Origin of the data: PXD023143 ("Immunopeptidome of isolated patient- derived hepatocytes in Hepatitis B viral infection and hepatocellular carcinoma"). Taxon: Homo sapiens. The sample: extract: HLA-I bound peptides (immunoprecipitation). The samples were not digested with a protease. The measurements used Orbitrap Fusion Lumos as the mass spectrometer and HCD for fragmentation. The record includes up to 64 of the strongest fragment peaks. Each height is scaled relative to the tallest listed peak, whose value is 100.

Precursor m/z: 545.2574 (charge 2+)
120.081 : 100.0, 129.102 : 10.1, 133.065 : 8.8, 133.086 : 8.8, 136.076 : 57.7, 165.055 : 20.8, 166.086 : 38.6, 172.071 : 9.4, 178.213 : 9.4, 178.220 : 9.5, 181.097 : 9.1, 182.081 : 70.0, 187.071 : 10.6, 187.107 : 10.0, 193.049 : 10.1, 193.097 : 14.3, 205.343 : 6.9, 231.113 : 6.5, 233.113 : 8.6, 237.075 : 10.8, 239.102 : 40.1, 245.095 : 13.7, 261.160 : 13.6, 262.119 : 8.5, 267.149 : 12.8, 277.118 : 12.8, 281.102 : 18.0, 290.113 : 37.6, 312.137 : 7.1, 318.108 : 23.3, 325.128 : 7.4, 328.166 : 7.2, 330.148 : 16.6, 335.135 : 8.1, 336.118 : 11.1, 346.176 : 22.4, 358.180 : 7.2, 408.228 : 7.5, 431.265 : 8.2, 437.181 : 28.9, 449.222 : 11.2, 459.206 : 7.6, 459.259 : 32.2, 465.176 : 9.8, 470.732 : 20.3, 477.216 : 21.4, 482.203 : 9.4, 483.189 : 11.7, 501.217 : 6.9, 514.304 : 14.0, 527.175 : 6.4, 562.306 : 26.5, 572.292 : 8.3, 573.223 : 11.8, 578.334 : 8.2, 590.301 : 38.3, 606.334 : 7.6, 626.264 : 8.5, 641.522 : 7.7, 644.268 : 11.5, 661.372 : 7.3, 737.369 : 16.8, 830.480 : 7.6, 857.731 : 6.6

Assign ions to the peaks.
182.081  y1
239.102  y2
330.148  b3
477.216  b4
590.301  b5
737.369  b6
335.135  y3-H2O
336.118  y3-NH3
482.203  y4-H2O
483.189  y4-NH3
312.137  b3-H2O
459.206  b4-H2O
572.292  b5-H2O
449.222  a4
562.306  a5
328.166  int PTF-H2O
346.176  int PTF
408.228  int FLF
459.259  int PTFL
120.081  imm F
136.076  imm Y

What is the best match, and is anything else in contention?
MPTFLFNGY (confident, 99%)

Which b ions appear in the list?
b3, b4, b5 and b6.

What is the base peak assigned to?
You are looking at imm F at m/z 120.081, which corresponds to the immonium ion of phenylalanine.

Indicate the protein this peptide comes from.
SAM and SH3 domain-containing protein 1 (SASH1, O94885), residues 651 to 659.